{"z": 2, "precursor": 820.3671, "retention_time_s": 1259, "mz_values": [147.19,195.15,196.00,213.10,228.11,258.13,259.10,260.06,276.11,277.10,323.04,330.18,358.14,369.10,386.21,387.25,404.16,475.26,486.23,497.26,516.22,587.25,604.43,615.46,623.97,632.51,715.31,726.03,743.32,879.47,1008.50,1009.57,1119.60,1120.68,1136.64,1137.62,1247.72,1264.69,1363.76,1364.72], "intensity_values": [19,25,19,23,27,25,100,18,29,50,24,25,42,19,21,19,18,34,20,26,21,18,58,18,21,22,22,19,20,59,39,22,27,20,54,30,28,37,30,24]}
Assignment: EM[Oxidation]VQQEFQEAQEK (99%)
Modifications: oxidation on M2; Monoisotopic mass: 1638.7196 Da; Precursor mass error: +0.1 ppm; Share of listed intensity explained: 73%; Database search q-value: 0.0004; Protein: Peptide chain release factor 1 (prfA, B8I562); Species: Ruminiclostridium cellulolyticum; Order not shown by the fragments: E1-M2, F7-Q8
Peak identities: 147.19 y1, 258.13 y2-H2O, 259.10 b2-H2O, 276.11 y2, 277.10 b2, 358.14 b3-H2O, 386.21 y3-H2O, 404.16 y3, 475.26 y4, 486.23 b4-H2O, 587.25 y5-NH3, 604.43 y5, 615.46 b5-NH3, 623.97 y10-H2O²⁺, 632.51 b5, 743.32 b6-H2O, 879.47 y7, 1008.50 y8, 1009.57 y8 M+1, 1119.60 y9-NH3, 1120.68 y9-NH3 M+1, 1136.64 y9, 1137.62 y9 M+1, 1247.72 y10-NH3, 1264.69 y10, 1363.76 y11

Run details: Cell pellets lysed in SDS/DTT buffer at 60 °C, TCA/acetone precipitation, filter-aided sample preparation with Trypsin/LysC digestion; 2D-LC-MS/MS, label-free, on an Orbitrap instrument. Experimental condition: organism: Ruminiclostridium cellulolyticum + Desulfovibrio vulgaris + Methanospirillum hungatei + Methanosaeta concilii; strain: H10 + Hildenborough + JF-1 + GP6; material: cells (quad-culture cell pellet); medium: modified VM medium with 10 g/L cellulose. Proteins were subjected to digestion with trypsin. Measured on LTQ Orbitrap Elite (HCD). Fragment tolerance: 0.5 m/z.